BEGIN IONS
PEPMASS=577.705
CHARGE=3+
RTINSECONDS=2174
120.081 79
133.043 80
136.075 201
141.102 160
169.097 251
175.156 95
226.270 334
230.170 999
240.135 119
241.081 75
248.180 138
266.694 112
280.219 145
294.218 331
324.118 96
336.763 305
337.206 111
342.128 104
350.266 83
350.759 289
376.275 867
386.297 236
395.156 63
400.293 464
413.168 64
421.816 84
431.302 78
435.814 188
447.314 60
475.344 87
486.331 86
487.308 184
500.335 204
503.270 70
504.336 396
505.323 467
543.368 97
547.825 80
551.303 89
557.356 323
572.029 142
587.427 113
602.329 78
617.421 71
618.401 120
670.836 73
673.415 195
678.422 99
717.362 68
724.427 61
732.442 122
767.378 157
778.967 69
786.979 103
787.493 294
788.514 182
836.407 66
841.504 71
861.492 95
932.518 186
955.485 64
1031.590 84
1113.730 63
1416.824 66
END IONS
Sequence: (+229.16)-K(+229.16)IVAENLEK(+229.16) (near certain)
Modifications: a TMT 6/10/11-plex tag on the N-terminus, a TMT 6/10/11-plex tag on K1 and a TMT 6/10/11-plex tag on K9
Molecular formula: C70[13C]12H142N15[15N]3O21
Calculated monoisotopic mass: 1730.0911 Da
Explained intensity: 48%
Backbone bonds with an ion: 8 of 8
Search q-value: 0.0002
From protein: Beclin-1 (BECN1, Q14457)
Order not shown by the fragments: none
Peaks accounted for: 376.28 = y1 +K(+229.16), 505.32 = y2 +E, 618.40 = y3 +L, 732.44 = y4 +N, 861.49 = y5 +E, 932.52 = y6 +A, 1031.59 = y7 +V, 587.43 = b1 +(+229.16)-K(+229.16), 294.22 = b1^2+, 350.76 = b2^2+ +I, 400.29 = b3^2+ +V, 435.81 = b4^2+ +A, 500.34 = b5^2+ +E, 557.36 = b6^2+ +N, 678.42 = b8^2+ +LE, 487.31 = y2-H2O, 572.03 = p-NH3^3+, 230.17 = tag ion

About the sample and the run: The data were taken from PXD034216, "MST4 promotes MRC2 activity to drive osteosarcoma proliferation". Material from Homo sapiens was analysed. Conditions of this sample: strain: SaOS-2; material: osteosarcoma cells; tmt mix: MST4 overexpression and empty vector control, three replicates each. Enzymatic digestion was performed using trypsin. MS instrument: Orbitrap Fusion | fragmentation: HCD.